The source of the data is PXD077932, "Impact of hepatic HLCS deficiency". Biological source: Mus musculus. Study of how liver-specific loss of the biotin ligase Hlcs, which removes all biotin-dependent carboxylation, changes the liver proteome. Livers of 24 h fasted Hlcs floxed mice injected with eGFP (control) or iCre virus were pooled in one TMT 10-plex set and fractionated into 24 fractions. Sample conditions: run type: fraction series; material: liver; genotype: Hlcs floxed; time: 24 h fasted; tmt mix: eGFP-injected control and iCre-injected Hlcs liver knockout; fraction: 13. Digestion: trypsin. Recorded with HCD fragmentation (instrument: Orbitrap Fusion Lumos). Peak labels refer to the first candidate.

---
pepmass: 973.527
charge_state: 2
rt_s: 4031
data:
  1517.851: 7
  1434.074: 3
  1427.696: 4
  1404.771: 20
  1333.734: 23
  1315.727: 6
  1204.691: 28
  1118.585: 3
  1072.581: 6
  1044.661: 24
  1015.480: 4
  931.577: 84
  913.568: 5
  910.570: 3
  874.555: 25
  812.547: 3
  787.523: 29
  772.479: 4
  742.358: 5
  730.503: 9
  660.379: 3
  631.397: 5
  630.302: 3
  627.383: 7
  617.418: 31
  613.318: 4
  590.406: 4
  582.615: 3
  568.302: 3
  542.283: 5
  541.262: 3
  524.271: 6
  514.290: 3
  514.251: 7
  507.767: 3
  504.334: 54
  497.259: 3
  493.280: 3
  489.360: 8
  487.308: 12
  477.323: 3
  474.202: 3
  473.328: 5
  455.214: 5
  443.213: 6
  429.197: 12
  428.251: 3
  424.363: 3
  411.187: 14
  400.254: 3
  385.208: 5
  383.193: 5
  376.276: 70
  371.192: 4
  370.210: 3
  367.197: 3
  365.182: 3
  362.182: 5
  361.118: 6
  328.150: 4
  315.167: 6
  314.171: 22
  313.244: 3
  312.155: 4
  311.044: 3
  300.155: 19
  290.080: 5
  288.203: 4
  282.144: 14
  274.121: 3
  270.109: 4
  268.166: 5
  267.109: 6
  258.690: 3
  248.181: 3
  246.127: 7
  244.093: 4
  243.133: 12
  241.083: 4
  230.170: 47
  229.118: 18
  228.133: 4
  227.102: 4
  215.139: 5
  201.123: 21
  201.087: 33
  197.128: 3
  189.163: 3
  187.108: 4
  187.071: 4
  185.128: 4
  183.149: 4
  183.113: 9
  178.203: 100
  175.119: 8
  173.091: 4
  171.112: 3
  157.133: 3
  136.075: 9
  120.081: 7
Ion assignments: 376.276 -> y_1; 504.334 -> y_2; 617.418 -> y_3; 730.503 -> y_4; 787.523 -> y_5; 874.555 -> y_6; 931.577 -> y_7; 1044.661 -> y_8; 1204.691 -> y_9; 1333.734 -> y_10; 1404.771 -> y_11; 1517.851 -> y_12; 229.118 -> b_2; 300.155 -> b_3; 429.197 -> b_4; 542.283 -> b_5; 613.318 -> b_6; 742.358 -> b_7; 1015.480 -> b_9; 487.308 -> y_2-NH3; 913.568 -> y_7-H2O; 1315.727 -> y_10-H2O; 282.144 -> b_3-H2O; 411.187 -> b_4-H2O; 524.271 -> b_5-H2O; 201.123 -> a_2; 514.290 -> a_5; 157.133 -> internal LA-CO; 171.112 -> internal VA; 173.091 -> internal AE-CO; 185.128 -> internal LA; 201.087 -> internal AE; 215.139 -> internal EL-CO; 243.133 -> internal EL; 246.127 -> internal C(cam)I-CO; 274.121 -> internal C(cam)I; 290.080 -> internal EC(cam); 314.171 -> internal AEL; 315.167 -> internal IGSG; 361.118 -> internal AEC(cam); 385.208 -> internal AELA; 443.213 -> internal ELAE; 474.202 -> internal LAEC(cam); 230.170 -> tag ion
Sequence: EVAELAEC(cam)IGSGLIQK(tmt) 99%
Formula: C81[13C]4H145N20[15N]O28S
Explained intensity: 68%
Cleavages seen: 14 of 15
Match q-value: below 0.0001
Source protein: Long-chain-fatty-acid--CoA ligase 1 (Acsl1, P41216)
Position in protein: 126-141
Measured neutral mass: 1945.039 Da
Residues whose order the peaks leave open: E1-V2